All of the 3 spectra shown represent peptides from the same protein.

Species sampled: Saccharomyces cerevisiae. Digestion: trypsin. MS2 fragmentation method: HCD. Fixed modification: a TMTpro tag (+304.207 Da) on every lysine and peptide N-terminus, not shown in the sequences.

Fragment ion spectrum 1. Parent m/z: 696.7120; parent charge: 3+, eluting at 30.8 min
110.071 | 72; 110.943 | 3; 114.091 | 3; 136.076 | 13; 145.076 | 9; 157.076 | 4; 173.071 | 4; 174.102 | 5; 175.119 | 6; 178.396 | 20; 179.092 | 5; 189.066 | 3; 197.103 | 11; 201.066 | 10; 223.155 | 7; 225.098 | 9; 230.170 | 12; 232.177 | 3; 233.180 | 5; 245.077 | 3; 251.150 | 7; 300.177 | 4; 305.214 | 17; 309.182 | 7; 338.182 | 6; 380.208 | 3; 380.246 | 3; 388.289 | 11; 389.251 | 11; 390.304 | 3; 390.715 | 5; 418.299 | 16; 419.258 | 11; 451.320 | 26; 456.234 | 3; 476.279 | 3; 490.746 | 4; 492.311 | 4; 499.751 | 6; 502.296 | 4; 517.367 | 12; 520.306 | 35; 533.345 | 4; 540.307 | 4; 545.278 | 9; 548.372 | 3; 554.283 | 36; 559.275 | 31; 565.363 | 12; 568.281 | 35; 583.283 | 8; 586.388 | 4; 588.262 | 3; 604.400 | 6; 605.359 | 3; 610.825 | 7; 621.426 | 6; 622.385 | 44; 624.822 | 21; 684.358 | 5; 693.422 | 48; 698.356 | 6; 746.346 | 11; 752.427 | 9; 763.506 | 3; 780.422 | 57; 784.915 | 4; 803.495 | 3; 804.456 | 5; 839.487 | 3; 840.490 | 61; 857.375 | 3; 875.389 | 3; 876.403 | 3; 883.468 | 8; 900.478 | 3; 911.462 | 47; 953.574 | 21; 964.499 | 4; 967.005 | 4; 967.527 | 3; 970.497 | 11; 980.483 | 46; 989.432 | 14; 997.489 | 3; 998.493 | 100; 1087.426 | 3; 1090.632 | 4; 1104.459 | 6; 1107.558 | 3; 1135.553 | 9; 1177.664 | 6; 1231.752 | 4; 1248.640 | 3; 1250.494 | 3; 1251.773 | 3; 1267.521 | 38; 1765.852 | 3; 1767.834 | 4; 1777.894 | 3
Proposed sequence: NTPYMSHLFAGNK - confident, 99%
Fragment ions: {"y1": 451.320, "y2": 565.363, "y3": 622.385, "y4": 693.422, "y5": 840.490, "y6": 953.574, "y7": 1090.632, "y8": 1177.664, "y11^2": 784.915, "b1": 419.258, "b2": 520.306, "b4": 780.422, "b5": 911.462, "b6": 998.493, "b7": 1135.553, "b7^2": 568.281, "b8": 1248.640, "b8^2": 624.822, "b9^2": 698.356, "y3-NH3": 605.359, "b2-H2O": 502.296, "b6-H2O": 980.483, "b7-H2O^2": 559.275, "a2": 492.311, "a4": 752.427, "a5": 883.468, "a6": 970.497, "a7": 1107.558, "int SH-CO": 197.103, "int HL-CO": 223.155, "int SH": 225.098, "int HL": 251.150, "int SHL": 338.182, "imm(H)": 110.071, "imm(Y)": 136.076, "tag ion": 305.214}

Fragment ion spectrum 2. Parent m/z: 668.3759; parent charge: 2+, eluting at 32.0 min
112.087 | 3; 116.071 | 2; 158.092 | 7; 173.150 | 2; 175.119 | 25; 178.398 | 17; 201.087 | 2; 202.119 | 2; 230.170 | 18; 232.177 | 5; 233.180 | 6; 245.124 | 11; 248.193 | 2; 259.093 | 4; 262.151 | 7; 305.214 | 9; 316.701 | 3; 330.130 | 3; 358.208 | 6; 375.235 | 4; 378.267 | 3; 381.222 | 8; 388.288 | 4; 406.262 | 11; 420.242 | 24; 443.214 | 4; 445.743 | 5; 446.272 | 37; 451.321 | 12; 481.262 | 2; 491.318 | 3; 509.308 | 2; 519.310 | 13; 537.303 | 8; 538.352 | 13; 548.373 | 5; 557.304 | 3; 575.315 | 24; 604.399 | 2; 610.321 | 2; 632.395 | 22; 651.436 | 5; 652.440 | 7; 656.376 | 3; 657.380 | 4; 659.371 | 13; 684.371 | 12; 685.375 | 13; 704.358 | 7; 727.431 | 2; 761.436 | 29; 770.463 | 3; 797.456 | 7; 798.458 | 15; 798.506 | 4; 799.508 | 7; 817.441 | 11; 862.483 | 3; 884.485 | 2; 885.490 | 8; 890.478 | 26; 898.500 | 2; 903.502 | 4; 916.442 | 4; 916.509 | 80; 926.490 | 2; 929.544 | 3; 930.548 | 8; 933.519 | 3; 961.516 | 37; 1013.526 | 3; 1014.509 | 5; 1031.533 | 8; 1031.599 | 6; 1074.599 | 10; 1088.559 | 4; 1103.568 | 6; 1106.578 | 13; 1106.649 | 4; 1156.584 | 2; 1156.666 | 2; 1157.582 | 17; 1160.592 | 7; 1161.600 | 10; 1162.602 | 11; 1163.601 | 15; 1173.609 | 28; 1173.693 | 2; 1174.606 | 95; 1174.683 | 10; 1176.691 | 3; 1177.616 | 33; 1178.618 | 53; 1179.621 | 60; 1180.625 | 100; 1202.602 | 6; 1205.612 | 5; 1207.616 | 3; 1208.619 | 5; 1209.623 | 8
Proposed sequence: DVIEEALSR - confident, 99%
Fragment ions: {"y1": 175.119, "y2": 262.151, "y3": 375.235, "y4": 446.272, "y5": 575.315, "y6": 704.358, "y7": 817.441, "y8": 916.509, "b1": 420.242, "b2": 519.310, "b3": 632.395, "b4": 761.436, "b5": 890.478, "b6": 961.516, "b7": 1074.599, "y1-NH3": 158.092, "y2-NH3": 245.124, "y3-NH3": 358.208, "y5-H2O": 557.304, "y8-H2O": 898.500, "a2": 491.318, "a3": 604.399, "a5": 862.483, "a6": 933.519, "p-H2O^2": 659.371, "int EEA": 330.130, "int IEEA": 443.214, "imm(R-NH3)": 112.087, "tag ion": 305.214}

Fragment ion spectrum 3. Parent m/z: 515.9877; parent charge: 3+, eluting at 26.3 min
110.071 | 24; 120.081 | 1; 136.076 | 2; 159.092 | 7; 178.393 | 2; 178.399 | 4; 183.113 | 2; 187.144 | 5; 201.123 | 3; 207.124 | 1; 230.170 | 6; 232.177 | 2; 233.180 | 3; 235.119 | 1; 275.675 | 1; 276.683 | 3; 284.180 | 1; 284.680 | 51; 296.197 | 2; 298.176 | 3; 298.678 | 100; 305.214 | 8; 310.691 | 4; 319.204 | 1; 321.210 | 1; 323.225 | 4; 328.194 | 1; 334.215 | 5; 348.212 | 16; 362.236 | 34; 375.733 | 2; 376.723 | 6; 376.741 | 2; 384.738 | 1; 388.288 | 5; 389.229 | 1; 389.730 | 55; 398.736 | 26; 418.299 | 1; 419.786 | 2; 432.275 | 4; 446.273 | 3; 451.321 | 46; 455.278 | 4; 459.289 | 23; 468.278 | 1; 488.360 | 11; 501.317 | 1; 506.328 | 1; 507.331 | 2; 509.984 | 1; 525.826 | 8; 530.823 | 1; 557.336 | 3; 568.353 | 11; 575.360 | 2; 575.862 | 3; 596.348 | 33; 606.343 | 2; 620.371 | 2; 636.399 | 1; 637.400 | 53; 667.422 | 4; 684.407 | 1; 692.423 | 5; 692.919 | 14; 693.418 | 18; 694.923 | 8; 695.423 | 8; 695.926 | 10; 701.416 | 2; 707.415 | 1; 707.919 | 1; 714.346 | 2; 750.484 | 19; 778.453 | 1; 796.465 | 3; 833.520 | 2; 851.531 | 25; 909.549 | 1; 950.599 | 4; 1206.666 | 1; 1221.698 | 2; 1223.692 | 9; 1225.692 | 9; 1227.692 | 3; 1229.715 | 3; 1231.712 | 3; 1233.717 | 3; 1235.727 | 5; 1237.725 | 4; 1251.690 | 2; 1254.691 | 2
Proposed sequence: GPHVTLWK - confident, 99%
Fragment ions: {"y1": 451.321, "y2": 637.400, "y2^2": 319.204, "y3": 750.484, "y4": 851.531, "y5": 950.599, "b1": 362.236, "b2": 459.289, "b3": 596.348, "b3^2": 298.678, "b4": 695.423, "b4^2": 348.212, "b5": 796.465, "b5^2": 398.736, "b6": 909.549, "b6^2": 455.278, "y2-NH3": 620.371, "y2-NH3^2": 310.691, "y4-H2O": 833.520, "b5-H2O": 778.453, "b5-H2O^2": 389.730, "b6-H2O^2": 446.273, "a3": 568.353, "a4": 667.422, "p-H2O^3": 509.984, "int VT-H2O": 183.113, "int VT": 201.123, "int PH-CO": 207.124, "int PH": 235.119, "imm(H)": 110.071, "imm(W)": 159.092, "tag ion": 305.214}

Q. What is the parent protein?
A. U3 small nucleolar RNA-associated protein 7 (UTP7, P40055).

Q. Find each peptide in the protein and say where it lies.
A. GPHVTLWK (335-342), NTPYMSHLFAGNK (365-377), DVIEEALSR (544-552).

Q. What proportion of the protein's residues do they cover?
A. Together they cover 30 out of 554 residues (5%).